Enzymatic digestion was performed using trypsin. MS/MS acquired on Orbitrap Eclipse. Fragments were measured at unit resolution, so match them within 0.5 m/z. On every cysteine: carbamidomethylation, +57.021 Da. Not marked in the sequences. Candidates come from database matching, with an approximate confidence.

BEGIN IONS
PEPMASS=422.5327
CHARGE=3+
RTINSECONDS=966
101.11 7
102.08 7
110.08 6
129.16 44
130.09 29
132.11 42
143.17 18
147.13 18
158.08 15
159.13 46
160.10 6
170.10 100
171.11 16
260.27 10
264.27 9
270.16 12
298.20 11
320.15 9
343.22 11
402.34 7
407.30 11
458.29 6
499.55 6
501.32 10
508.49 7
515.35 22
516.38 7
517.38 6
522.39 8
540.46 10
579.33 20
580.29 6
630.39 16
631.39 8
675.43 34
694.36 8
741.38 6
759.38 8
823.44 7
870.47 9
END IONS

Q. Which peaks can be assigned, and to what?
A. 129.16 -> y_1-H2O; 147.13 -> y_1; 158.08 -> b_2++; 159.13 -> Imm-W; 260.27 -> y_2; 298.20 -> b_2-NH3; 407.30 -> y_3; 522.39 -> y_4; 540.46 -> y_9++; 579.33 -> y_5; 580.29 -> y_5 13C; 694.36 -> y_6; 823.44 -> y_7

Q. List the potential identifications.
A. WKQEDGDM(+15.99)LK
ID confidence: very high, 99%

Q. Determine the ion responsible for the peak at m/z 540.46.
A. The ion at m/z 540.46 is y_9++, corresponding to the last 9 residues (KQEDGDMLK), charge 2+.

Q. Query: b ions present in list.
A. b2.